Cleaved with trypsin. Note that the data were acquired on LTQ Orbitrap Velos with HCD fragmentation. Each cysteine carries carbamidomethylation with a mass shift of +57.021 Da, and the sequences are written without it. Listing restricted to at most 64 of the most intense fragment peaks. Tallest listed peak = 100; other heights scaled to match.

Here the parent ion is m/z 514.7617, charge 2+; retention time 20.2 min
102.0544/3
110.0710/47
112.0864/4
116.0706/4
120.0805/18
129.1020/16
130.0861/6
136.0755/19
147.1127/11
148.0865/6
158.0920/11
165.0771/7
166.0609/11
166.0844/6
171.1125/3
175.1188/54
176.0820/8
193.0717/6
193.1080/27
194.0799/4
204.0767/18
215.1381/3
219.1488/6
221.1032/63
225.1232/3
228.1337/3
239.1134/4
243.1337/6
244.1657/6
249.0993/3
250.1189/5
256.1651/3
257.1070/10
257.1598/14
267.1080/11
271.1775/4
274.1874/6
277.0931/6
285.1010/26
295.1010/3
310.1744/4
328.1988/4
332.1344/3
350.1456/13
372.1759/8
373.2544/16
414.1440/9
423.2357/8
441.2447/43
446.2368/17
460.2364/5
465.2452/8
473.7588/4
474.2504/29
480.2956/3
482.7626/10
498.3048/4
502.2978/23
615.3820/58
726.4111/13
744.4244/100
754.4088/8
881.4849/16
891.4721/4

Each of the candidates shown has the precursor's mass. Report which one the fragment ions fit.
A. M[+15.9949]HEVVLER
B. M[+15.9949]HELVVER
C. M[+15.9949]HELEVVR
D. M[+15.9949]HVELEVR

Choose C, M[+15.9949]HELEVVR. The b and y ions that match come to 8 for A, 8 for B, 10 for C and 7 for D.

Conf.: 99%
Matched peaks: 102.0544 -> Imm-E, 110.0710 -> Imm-H, 112.0864 -> Imm-R-NH3, 158.0920 -> y1-NH3, 175.1188 -> y1, 215.1381 -> int. EL-CO, 221.1032 -> b2-CH4SO, 225.1232 -> int. EL-H2O, 239.1134 -> int. HE-CO, 243.1337 -> int. EL, 249.0993 -> int. HE-H2O, 257.1070 -> a2, 257.1598 -> y2-NH3, 267.1080 -> int. HE, 274.1874 -> y2, 285.1010 -> b2, 350.1456 -> b3-CH4SO, 372.1759 -> int. ELE, 373.2544 -> y3, 414.1440 -> b3, 441.2447 -> y7²⁺, 482.7626 -> p-CH4SO²⁺, 502.2978 -> y4, 615.3820 -> y5, 726.4111 -> y6-H2O, 744.4244 -> y6, 881.4849 -> y7